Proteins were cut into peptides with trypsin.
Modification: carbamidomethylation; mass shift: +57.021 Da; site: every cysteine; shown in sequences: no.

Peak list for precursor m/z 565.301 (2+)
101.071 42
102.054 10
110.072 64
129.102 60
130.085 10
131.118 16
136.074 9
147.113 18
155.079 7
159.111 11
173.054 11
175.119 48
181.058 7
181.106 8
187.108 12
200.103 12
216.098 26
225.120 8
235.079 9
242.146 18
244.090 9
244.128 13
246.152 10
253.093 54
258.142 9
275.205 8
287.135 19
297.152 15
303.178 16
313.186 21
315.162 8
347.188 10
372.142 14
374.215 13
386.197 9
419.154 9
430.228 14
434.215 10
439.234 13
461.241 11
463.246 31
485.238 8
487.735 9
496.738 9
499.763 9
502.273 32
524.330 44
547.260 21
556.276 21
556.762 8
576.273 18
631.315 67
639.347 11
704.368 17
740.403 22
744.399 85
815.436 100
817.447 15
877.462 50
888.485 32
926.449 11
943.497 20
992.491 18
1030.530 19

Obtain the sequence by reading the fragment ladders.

Precursor: m/z 565.301; charge: 2+; neutral mass: 1128.587 Da.

y ladder, read from the C-terminal end, beginning with water plus a proton (19.018):
y1 175.119: +156.101 = R
y2 246.152: +71.033 = A
y3 374.215: +128.063 = Q
y4 502.273: +128.058 = Q
y5 631.315: +129.042 = E
y6 744.399: +113.084 = L/I
y7 815.436: +71.037 = A
y8 943.497: +128.061 = Q
y9 1030.530: +87.033 = S
Subtract the last y ion from the whole peptide (MH+): 99.06 = V

Starting from a proton (1.007), the b series reads from the N-terminus:
b2 187.108: +186.101 = perhaps S + V (order unknown)
b3 315.162: +128.054 = Q

The assignment is VSQALEQQAR, and calculation gives its mass as 1128.589 Da. These steps cannot tell L from I.

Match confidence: 0.99
Ions assigned: 815.436: y7, 744.399: y6, 631.315: y5, 175.119: y1, 101.071: immonium Q, 502.273: y4, 463.246: y8-H2O++, 313.186: QAL internal, 943.497: y8, 1030.530: y9, 287.135: SQA internal, 297.152: b3-H2O, 374.215: y3, 187.108: b2, 159.111: a2, 102.054: immonium E, 246.152: y2, 315.162: b3